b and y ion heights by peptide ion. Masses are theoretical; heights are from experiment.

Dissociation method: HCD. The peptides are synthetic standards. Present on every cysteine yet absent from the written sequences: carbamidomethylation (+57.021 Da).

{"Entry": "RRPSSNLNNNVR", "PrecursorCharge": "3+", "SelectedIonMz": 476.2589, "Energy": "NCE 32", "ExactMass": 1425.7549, "peakList": [[577.295,100,"b10++"],[616.316,72,"y5"],[175.119,55,"y1"],[520.273,48,"b9++"],[502.273,38,"y4"],[349.688,34,"b6++"],[463.252,29,"b8++"],[626.829,24,"b11++"],[729.400,22,"y6"],[635.834,21,"y11++"],[1114.560,15,"y10"],[388.230,14,"y3"],[157.108,13,"b2++"],[406.230,13,"b7++"],[274.187,10,"y2"],[843.443,8,"y7"],[292.667,6,"b5++"],[930.475,5,"y8"],[313.210,4,"b2"],[557.784,4,"y10++"],[584.326,3,"b5"],[698.369,3,"b6"],[249.151,2,"b4++"],[308.662,2,"y5++"],[365.204,2,"y6++"]]}

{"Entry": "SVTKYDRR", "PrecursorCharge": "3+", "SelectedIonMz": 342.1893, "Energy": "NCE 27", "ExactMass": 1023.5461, "peakList": [[419.730,100,"y6++"],[369.206,9,"y5++"],[469.264,9,"y7++"],[175.119,8,"y1"],[331.220,8,"y2"],[187.108,5,"b2"],[166.114,4,"y2++"],[305.159,4,"y4++"],[609.310,2,"y4"]]}

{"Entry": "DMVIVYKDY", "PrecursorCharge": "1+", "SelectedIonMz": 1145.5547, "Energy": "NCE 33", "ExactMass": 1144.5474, "peakList": [[346.143,100,"b3"],[459.227,56,"b4"],[247.075,37,"b2"],[425.203,22,"y3"],[558.296,15,"b5"],[588.266,13,"y4"],[964.481,6,"b8"],[687.335,5,"y5"],[800.419,3,"y6"],[721.359,2,"b6"]]}

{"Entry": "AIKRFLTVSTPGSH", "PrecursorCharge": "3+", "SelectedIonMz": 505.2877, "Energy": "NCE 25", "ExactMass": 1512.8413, "peakList": [[397.183,100,"y4"],[585.263,58,"y6"],[465.300,45,"b8++"],[665.367,44,"y12++"],[156.077,42,"y1"],[498.231,25,"y5"],[415.766,19,"b7++"],[559.340,18,"b10++"],[185.128,17,"b2"],[199.095,16,"y4++"],[508.816,15,"b9++"],[684.331,15,"y7"],[365.242,12,"b6++"],[679.893,11,"b13++"],[729.477,9,"b6"],[785.379,9,"y8"],[243.109,7,"y2"],[601.320,6,"y11++"],[929.593,6,"b8"],[249.619,5,"y5++"],[300.130,5,"y3"],[830.525,5,"b7"],[636.377,4,"b12++"],[293.135,3,"y6++"],[342.669,3,"y7++"],[1117.673,3,"b10"],[616.393,2,"b5"],[721.909,2,"y13++"],[1016.625,2,"b9"],[393.193,1,"y8++"],[469.325,1,"b4"]]}

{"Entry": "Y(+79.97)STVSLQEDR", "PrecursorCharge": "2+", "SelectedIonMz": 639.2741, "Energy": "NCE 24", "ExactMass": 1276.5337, "peakList": [[747.363,100,"y6"],[547.247,21,"y4"],[846.432,21,"y7"],[432.117,18,"b3"],[660.331,17,"y5"],[947.479,15,"y8"],[331.069,11,"b2"],[419.188,11,"y3"],[531.185,7,"b4"],[290.146,4,"y2"],[474.243,4,"y8++"],[175.119,3,"y1"],[618.217,3,"b5"],[731.301,2,"b6"],[1034.511,2,"y9"],[517.759,1,"y9++"],[859.360,1,"b7"]]}

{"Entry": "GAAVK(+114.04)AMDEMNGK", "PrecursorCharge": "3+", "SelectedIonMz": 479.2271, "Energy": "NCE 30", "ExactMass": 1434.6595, "peakList": [[693.287,100,"y6"],[895.365,84,"y8"],[569.255,76,"y9++"],[129.066,65,"b2"],[824.328,60,"y7"],[200.103,52,"b3"],[578.260,41,"y5"],[318.177,35,"y3"],[449.218,35,"y4"],[618.789,26,"y10++"],[204.134,23,"y2"],[612.346,19,"b6"],[147.113,16,"y1"],[654.308,14,"y11++"],[1137.503,13,"y9"],[299.171,9,"b4"],[541.309,6,"b5"],[412.667,4,"y7++"]]}

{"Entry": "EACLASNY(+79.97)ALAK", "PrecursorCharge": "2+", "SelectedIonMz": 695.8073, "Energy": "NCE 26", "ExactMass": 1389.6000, "peakList": [[917.413,100,"y8"],[846.376,98,"y7"],[361.118,35,"b3"],[595.767,34,"y10++"],[1030.497,34,"y9"],[759.344,16,"y6"],[218.150,11,"y2"],[474.202,9,"b4"],[645.301,8,"y5"],[545.239,7,"b5"],[147.113,6,"y1"],[331.234,5,"y3"],[402.271,5,"y4"],[1190.528,5,"y10"],[515.752,4,"y9++"],[201.087,3,"b2"],[1173.465,3,"b10"],[631.286,2,"y11++"],[459.210,1,"y8++"],[632.271,1,"b6"]]}

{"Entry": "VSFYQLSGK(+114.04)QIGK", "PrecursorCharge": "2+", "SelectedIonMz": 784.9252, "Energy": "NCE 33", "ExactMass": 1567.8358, "peakList": [[831.468,100,"y7"],[944.552,87,"y8"],[204.134,48,"y2"],[1072.611,40,"y9"],[744.436,35,"y6"],[1235.674,24,"y10"],[334.176,19,"b3"],[187.108,17,"b2"],[317.218,14,"y3"],[445.277,14,"y4"],[618.341,12,"y10++"],[147.113,11,"y1"],[625.298,10,"b5"],[738.382,9,"b6"],[687.415,8,"y5"],[497.239,6,"b4"],[1382.743,6,"y11"]]}